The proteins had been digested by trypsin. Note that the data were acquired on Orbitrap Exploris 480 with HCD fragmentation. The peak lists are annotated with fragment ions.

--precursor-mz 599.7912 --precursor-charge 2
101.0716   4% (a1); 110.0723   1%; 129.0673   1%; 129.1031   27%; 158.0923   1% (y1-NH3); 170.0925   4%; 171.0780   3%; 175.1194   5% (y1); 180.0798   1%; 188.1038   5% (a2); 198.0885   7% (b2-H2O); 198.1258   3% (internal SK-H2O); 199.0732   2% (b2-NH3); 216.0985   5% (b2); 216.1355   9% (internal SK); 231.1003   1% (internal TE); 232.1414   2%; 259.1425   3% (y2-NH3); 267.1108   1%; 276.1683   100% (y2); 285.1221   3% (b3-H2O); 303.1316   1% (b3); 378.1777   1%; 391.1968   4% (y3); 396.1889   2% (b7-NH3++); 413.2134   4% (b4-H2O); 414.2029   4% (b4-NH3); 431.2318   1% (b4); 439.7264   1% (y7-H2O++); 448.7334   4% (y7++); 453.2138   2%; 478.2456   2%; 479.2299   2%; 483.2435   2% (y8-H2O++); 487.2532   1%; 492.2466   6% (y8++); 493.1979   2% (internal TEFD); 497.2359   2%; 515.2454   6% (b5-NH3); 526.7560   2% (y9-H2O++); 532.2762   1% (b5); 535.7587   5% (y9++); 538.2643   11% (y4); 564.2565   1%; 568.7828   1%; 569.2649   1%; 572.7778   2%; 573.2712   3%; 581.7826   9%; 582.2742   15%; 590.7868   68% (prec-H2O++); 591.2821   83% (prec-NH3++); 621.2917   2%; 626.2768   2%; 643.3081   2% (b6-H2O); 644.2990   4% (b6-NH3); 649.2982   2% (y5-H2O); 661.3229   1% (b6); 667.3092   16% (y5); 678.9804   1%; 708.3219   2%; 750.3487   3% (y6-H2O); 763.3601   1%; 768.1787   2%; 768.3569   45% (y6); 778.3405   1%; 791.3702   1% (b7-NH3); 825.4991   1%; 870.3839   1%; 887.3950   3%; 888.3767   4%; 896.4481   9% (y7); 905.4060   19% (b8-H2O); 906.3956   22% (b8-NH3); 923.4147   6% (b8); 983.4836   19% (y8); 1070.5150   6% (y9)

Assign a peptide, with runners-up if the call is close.
QSSKTEFDTR, 99%

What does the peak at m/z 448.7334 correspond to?
m/z 448.7334, ion y7++, the last 7 residues (KTEFDTR), charge 2+.

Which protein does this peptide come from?
Chemotaxis protein (C3Y92_16490, A0A4P6HNC6, Solidesulfovibrio carbinolicus), residues 171 to 180.

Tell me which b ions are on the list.
b2, b3, b4, b5, b6 and b8.